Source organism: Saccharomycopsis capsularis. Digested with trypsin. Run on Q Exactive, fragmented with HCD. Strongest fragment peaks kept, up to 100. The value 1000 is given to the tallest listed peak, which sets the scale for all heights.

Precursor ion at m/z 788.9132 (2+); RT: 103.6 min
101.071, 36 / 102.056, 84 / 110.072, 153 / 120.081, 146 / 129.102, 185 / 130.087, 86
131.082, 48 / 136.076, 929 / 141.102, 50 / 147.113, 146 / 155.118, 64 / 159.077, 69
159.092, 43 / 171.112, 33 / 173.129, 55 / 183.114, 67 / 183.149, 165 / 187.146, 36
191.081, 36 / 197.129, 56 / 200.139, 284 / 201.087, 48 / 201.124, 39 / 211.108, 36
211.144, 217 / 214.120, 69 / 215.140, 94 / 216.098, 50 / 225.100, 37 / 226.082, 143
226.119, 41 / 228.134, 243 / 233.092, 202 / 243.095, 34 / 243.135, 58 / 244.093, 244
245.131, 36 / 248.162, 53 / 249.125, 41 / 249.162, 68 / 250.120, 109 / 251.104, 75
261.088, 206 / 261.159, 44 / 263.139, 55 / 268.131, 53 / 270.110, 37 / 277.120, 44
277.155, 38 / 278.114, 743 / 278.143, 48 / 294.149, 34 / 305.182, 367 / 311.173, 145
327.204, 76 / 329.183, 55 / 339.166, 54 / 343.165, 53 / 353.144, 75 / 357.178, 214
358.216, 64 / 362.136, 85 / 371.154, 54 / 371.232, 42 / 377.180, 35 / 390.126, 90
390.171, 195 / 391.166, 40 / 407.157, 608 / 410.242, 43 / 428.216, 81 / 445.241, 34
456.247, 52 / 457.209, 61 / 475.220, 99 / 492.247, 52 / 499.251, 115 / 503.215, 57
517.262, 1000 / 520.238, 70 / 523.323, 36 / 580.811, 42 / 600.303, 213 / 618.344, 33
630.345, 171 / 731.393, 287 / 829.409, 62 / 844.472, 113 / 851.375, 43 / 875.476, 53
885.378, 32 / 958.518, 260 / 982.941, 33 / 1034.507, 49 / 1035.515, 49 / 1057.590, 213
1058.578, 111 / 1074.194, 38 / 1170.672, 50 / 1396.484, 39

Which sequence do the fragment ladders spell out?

The 2+ precursor at m/z 788.9132 corresponds to a neutral mass of 1575.812 Da.

Starting from water plus a proton (19.018), the y series reads from the C-terminus:
y1 147.113: +128.095 = K
y2 248.162: +101.049 = T
y3 305.182: +57.020 = G
y5 517.262: +212.080 = a gap that may be D + P (this step gives no order)
y6 630.345: +113.083 = L/I
y7 731.393: +101.048 = T
y8 844.472: +113.079 = L/I
y9 958.518: +114.046 = N
y10 1057.590: +99.072 = V
y11 1170.672: +113.082 = L/I
Gap from the last y ion to MH+: 406.15 = an unassigned stretch

b series from the N-terminal end, starting value H+ (1.007):
b2 278.114: +277.107 = a gap that may be N + Y (this step gives no order)
b3 407.157: +129.043 = E
b4 520.238: +113.081 = L/I

Reading, N- to C-terminus: {277.107}ELVNLTL{212.080}GTK (unresolved stretches are given as masses). L stands for leucine or isoleucine, which have the same mass.

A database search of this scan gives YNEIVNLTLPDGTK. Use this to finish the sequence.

277.107: YN, 277.106 by calculation
212.080: PD, 212.080 by calculation
Total: 1575.814 Da calculated, 1575.812 Da from the precursor.

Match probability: 99%
Identified fragments:
- 147.113: y1
- 248.162: y2
- 305.182: y3
- 517.262: y5
- 630.345: y6
- 731.393: y7
- 844.472: y8
- 958.518: y9
- 1057.590: y10
- 1170.672: y11
- 278.114: b2
- 407.157: b3
- 520.238: b4
- 129.102: y1-18
- 130.087: y1-17
- 499.251: y5-18
- 261.088: b2-17
- 390.126: b3-17
- 503.215: b4-17
- 829.409: b7-17
- 250.120: a2
- 492.247: a4
- 131.082: internal GT-28
- 159.077: internal GT
- 183.149: internal LP-28
- 197.129: internal LT-18
- 200.139: internal NL-28
- 211.144: internal LP
- 214.120: internal VN
- 215.140: internal LT
- 216.098: internal NE-28
- 226.082: internal NE-18
- 228.134: internal NL
- 243.135: internal EI
- 244.093: internal NE
- 270.110: internal PDG
- 311.173: internal NLT-18
- 327.204: internal IVN
- 329.183: internal NLT
- 339.166: internal NEI-18
- 357.178: internal NEI
- 371.154: internal PDGT
- 456.247: internal NEIV
- 102.056: immonium E
- 136.076: immonium Y